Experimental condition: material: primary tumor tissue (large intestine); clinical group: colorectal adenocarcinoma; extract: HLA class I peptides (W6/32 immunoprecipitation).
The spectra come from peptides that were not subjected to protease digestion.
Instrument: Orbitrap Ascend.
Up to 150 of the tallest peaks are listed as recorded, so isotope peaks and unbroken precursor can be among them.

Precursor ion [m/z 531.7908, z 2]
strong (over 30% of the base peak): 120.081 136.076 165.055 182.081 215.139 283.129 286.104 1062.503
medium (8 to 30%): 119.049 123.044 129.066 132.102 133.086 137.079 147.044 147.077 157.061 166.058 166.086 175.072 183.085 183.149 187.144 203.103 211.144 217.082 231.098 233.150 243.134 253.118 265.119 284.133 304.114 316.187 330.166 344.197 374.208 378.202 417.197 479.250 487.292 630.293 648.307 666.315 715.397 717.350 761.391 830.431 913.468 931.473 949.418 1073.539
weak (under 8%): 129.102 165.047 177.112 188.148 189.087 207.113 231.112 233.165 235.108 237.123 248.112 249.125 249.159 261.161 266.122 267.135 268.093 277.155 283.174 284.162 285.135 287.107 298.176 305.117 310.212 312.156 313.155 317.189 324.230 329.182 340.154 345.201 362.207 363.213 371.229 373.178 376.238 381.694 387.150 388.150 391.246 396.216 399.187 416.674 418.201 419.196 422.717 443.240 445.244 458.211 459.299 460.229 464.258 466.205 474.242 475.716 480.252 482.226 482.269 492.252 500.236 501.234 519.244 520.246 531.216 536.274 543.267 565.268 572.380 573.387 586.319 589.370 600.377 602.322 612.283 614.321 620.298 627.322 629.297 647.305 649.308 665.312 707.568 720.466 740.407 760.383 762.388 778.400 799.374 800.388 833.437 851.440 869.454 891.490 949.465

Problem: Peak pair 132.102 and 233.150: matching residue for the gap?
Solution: The two peaks differ by 101.048; this matches threonine (T), residue mass 101.048.

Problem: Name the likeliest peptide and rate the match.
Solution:
1. IPLYIDDTL [98%]

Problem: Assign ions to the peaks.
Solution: y1 = 132.10; immonium Y = 136.08; immonium Y isotope = 137.08; a2 = 183.15; b2 = 211.14; y2-H2O = 215.14; y2 = 233.15; b3 = 324.23; y3-H2O = 330.17; a4 = 459.30; b4 = 487.29; a5 = 572.38; a5 isotope = 573.39; b5 = 600.38; b6 = 715.40; b7 = 830.43; b8-H2O = 913.47; b8 = 931.47
Probably co-isolated: SSELFTLTY (2+, m/z 530.76): b2 = 175.07; y1 = 182.08; y2 = 283.13; b3 = 304.11; y3 = 396.22; b4 = 417.20; b6 = 665.31; b7 = 778.40